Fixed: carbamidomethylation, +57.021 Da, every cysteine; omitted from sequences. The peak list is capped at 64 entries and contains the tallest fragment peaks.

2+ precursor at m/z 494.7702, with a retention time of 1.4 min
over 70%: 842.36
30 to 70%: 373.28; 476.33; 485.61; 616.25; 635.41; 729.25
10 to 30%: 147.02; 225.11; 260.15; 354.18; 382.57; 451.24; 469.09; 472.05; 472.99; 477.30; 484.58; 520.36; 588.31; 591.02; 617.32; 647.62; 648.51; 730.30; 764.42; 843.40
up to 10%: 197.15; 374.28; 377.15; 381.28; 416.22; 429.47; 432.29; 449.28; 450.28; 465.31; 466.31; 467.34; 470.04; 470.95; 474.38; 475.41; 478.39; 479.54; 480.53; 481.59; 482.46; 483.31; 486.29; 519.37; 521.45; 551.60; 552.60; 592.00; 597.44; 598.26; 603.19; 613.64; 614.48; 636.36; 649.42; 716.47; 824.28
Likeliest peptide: [Gln->pyro-Glu]-QLEDFLIK - secure, 99%
Formula: C47H73N9O14 | Calculated mass: 987.5277 Da | Precursor mass error: -1.9 ppm | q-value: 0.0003 | Order taken from the database: Q1-L2
Assignments: 147.02 -> y(1), 197.15 -> a(2), 225.11 -> b(2), 260.15 -> y(2), 354.18 -> b(3), 373.28 -> y(3), 374.28 -> y(3)+i, 451.24 -> b(4)-H2O, 469.09 -> b(4), 470.04 -> b(4)+i, 485.61 -> precursor-H2O^2, 520.36 -> y(4), 521.45 -> y(4)+i, 616.25 -> b(5), 635.41 -> y(5), 636.36 -> y(5)+i, 729.25 -> b(6), 730.30 -> b(6)+i, 764.42 -> y(6), 842.36 -> b(7), 843.40 -> b(7)+i

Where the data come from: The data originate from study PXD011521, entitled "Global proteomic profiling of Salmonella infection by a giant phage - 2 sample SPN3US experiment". Cleavage enzyme: trypsin. The data come from LTQ Orbitrap Velos. The fragment scans are low resolution (about ±0.5 m/z).